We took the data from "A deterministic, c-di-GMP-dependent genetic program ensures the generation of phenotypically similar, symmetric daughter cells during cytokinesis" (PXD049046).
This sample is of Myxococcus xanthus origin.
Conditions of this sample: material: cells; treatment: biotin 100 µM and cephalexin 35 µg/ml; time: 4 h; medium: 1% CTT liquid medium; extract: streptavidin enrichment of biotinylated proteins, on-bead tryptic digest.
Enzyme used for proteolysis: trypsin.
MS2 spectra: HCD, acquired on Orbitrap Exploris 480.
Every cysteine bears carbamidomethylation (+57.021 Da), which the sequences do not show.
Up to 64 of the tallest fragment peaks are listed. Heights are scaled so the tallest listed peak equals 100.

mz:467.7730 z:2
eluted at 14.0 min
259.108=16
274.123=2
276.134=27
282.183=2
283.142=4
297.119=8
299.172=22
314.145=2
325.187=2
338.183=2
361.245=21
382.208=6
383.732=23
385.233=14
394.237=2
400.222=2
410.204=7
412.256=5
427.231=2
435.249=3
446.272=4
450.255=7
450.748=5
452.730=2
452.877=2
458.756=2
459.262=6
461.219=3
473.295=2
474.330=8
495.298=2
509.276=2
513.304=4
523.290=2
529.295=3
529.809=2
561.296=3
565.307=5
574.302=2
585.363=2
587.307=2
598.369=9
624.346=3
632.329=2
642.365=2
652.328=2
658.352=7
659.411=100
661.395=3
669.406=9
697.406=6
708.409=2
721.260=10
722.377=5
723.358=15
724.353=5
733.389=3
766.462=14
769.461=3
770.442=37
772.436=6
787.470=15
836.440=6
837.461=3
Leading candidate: FQGQIITK
Probability: 98%
Modifications: none | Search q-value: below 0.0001
What each peak is:
m/z 259.108: b2-NH3
m/z 276.134: b2
m/z 299.172: internal-GQI
m/z 314.145: internal-QGQ
m/z 361.245: y3
m/z 385.233: y7-H2O^2
m/z 394.237: y7^2
m/z 412.256: internal-GQII
m/z 427.231: internal-QGQI
m/z 459.262: p-NH3^2
m/z 461.219: b4
m/z 474.330: y4
m/z 574.302: b5
m/z 585.363: y5-NH3
m/z 659.411: y6
m/z 769.461: y7-H2O
m/z 770.442: y7-NH3
m/z 787.470: y7